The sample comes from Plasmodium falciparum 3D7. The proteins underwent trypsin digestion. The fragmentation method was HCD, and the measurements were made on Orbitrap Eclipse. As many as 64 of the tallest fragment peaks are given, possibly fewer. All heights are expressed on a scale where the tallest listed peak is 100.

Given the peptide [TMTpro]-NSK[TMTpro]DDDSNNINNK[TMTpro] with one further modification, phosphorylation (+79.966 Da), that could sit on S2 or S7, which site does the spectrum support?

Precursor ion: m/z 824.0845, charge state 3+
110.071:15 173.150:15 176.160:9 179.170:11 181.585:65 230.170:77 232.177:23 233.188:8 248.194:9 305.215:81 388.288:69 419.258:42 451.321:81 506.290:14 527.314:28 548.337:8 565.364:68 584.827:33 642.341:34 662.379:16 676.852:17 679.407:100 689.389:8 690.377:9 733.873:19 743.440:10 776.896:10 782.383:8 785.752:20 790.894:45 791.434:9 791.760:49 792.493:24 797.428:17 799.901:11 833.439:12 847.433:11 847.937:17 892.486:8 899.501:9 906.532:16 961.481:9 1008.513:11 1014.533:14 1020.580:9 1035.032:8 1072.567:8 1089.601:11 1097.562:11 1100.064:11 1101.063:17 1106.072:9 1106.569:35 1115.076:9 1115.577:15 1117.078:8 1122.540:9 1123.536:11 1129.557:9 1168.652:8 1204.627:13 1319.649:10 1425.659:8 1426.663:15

With the modification at S7, the peptide reads [TMTpro]-NSK[TMTpro]DDDS[Phospho]NNINNK[TMTpro]. Evidence: b4++ at 527.314, b5++ at 584.827 and b6++ at 642.341. Fits S7. Does not fit S2.

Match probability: 0.99
Identified fragments:
mz,ion
451.321,y1
565.364,y2
679.407,y3
792.493,y4
906.532,y5
1020.580,y6
419.258,b1
506.290,b2
527.314,b4++
1168.652,b5
584.827,b5++
642.341,b6++
548.337,y2-NH3
662.379,y3-NH3
1089.601,y7-H3PO4
1204.627,y8-H3PO4
1319.649,y9-H3PO4
676.852,b7-H3PO4++
733.873,b8-H3PO4++
790.894,b9-H3PO4++
847.433,b10-H3PO4++
961.481,b12-H3PO4++
791.434,prec-H3PO4+++
305.215,cleaved tag
847.937,b10-H3PO4++ isotope